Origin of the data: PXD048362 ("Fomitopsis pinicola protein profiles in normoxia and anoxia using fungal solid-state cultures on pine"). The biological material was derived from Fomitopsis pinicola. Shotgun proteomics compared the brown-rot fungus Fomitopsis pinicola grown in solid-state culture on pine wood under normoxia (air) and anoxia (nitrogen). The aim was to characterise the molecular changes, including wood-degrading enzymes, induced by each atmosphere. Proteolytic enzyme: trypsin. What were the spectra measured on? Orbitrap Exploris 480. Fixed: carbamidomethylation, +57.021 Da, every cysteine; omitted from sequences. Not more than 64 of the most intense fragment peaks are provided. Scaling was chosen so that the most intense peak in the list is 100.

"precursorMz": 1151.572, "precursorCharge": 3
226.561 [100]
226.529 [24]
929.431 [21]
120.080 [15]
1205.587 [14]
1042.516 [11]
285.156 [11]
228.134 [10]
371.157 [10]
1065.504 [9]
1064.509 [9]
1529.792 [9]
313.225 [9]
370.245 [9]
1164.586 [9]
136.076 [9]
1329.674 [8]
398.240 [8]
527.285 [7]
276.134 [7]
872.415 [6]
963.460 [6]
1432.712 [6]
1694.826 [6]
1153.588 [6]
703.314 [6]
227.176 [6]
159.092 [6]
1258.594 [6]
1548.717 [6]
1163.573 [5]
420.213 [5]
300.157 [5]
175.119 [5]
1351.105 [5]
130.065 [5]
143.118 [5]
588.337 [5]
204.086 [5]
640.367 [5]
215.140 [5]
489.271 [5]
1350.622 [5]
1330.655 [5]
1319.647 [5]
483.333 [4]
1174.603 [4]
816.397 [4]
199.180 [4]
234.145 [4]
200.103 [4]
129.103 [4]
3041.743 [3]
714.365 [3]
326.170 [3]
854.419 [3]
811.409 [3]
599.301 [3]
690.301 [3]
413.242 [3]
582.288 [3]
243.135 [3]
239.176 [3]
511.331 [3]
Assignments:
- 234.145: y2 +SK
- 420.213: y4 +DA
- 872.415: y8
- 929.431: y9 +G
- 1042.516: y10 +I
- 1205.587: y11 +Y
- 1432.712: y13 +NI
- 1694.826: y15 +FD
- 1350.622: y23²⁺
- 228.134: b3 +IGG
- 398.240: b5 +IG
- 511.331: b6 +I
- 640.367: b7 +E
- 129.103: y1-H2O
- 143.118: a2
- 370.245: a5
- 483.333: a6
- 285.156: int. GGIG
- 300.157: int. GIE
- 413.242: int. IGIE
- 489.271: int. DILF
- 120.080: immonium F
- 136.076: immonium Y
- 159.092: immonium W
Interpretation: IGGIGIELWTM[Oxidation]TEDILFDNIYIGHSVEDASK, good
Formula: C155H238N36O51S | Calculated monoisotopic mass: 3451.6857 Da | Matched intensity: 35% | Cleavages seen: 13 of 30 | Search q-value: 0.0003 | Source protein: Calnexin (FOMPIDRAFT_1040529, S8FQB4) | Protein positions: 1362-1392 | Measured neutral mass: 3451.694 Da | Order taken from the database: I1-G3, I4-G5, W9-L16, F17-D18, N19-I20, H24-E27, D28-A29, S30-K31